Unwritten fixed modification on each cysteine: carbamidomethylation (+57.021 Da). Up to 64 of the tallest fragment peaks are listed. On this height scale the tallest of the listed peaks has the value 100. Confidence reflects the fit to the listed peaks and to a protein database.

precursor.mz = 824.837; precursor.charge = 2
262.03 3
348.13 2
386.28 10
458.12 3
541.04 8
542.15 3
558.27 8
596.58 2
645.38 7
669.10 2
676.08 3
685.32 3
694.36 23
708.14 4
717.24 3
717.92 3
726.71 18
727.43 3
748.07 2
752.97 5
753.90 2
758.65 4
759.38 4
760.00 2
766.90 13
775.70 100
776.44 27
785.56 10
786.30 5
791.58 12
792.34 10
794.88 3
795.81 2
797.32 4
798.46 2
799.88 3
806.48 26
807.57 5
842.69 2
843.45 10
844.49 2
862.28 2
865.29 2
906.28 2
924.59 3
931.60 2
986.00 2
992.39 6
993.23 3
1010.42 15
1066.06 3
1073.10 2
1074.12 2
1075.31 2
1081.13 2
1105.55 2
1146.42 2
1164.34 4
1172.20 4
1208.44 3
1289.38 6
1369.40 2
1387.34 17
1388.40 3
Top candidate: TCPS[Phospho]LS[Phospho]PTSPLSNK [confident, 98%]
Molecular formula: C62H107N17O29P2S
Matched intensity: 42%
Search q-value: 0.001
Species: Mus musculus
Peak annotations:
  348.13 y3
  558.27 y5
  645.38 y6
  843.45 y8
  1010.42 y9
  694.36 y12++
  262.03 b2
  992.39 y9-H2O
  1105.55 y10-H2O
  685.32 y12-H2O++
  708.14 b6-H3PO4
  906.28 b8-H3PO4
  775.70 parent-H3PO4++
  844.49 y8 isotope

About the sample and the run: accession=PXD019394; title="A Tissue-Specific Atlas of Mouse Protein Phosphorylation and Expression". The origin of the sample is Mus musculus. Conditions of this sample: run type: fraction series; material: testis; extract: phosphopeptides, SCX-IMAC enrichment; fraction: 2. Protease: trypsin. Mass spectrometer: LTQ Orbitrap. Fragmentation method: CID. Expect fragment mass errors of up to 0.5 m/z.